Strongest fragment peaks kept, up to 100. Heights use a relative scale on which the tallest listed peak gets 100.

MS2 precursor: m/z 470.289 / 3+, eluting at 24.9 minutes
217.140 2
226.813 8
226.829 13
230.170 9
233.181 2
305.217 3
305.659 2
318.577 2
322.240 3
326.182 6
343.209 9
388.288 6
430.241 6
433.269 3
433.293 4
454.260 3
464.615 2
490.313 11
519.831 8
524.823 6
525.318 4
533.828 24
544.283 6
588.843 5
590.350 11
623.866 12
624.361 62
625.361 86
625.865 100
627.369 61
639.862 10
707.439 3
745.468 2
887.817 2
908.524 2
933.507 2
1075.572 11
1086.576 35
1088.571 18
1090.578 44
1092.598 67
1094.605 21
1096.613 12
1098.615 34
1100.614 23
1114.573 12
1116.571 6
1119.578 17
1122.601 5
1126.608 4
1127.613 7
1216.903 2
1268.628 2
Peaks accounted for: {"y3 +PAR": 343.209, "y4 +S": 430.241, "y5 +N": 544.283, "b1 +[TMTpro]-Q": 433.269, "b2++ +K[TMTpro]": 433.293, "b3++ +N": 490.313, "b4++ +S": 533.828, "y3-NH3": 326.182, "b4-H2O++": 524.823, "b4-NH3++": 525.318, "precursor-NH3+++": 464.615, "whole tag": 305.217}
Interpretation: [TMTpro]-QK[TMTpro]NSPAR - 0.90
Calculated mass: 1407.8443 Da
Matched intensity: 10%
Taxon: Bdellovibrio bacteriovorus
Order not shown by the fragments: P5-R7

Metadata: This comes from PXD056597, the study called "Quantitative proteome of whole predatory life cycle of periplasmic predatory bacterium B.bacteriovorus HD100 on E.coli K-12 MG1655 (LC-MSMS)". Sample origin: Bdellovibrio bacteriovorus HD100. Sample conditions: strain: HD100 and K-12 MG1655; material: cell pellet; genotype: wild type; medium: Ca/HEPES buffer. The enzyme used for digestion was trypsin. Which instrument? Orbitrap Fusion Lumos.